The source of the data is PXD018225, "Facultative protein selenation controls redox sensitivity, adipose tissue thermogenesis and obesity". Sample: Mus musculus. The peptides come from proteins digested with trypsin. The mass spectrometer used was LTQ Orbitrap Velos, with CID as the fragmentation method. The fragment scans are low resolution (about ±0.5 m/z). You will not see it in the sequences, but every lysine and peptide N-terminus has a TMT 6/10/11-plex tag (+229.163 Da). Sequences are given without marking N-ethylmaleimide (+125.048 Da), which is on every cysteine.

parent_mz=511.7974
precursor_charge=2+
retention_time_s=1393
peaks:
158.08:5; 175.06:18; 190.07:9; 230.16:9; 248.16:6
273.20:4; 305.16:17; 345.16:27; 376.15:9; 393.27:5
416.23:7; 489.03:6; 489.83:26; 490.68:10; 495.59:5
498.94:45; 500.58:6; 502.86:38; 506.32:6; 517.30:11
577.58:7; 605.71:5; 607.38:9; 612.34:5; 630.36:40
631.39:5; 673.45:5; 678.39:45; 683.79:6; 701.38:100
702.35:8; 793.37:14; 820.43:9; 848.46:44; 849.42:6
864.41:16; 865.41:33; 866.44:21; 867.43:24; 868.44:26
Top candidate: DATLAFR
Reliability: 0.99
Molecular formula: C43[13C]4H76N11[15N]O13; Monoisotopic mass: 1021.5759 Da; Precursor mass error: +4.2 ppm; Intensity explained: 60%; Backbone bonds with an ion: 6 of 6; Protein match: Nectin-2 (Nectin2, P32507); Species: Mus musculus; Neutral mass: 1021.580 Da; Residues whose order the peaks leave open: none
Fragment annotation:
158.08: y1-NH3
175.06: y1
305.16: y2-NH3
345.16: b1
376.15: y3-NH3
393.27: y3
416.23: b2
502.86: precursor-H2O^2+
506.32: y4
517.30: b3
607.38: y5
612.34: b4-H2O
630.36: b4
631.39: b4 isotope
673.45: a5
678.39: y6
701.38: b5
702.35: b5 isotope
820.43: a6
848.46: b6
849.42: b6 isotope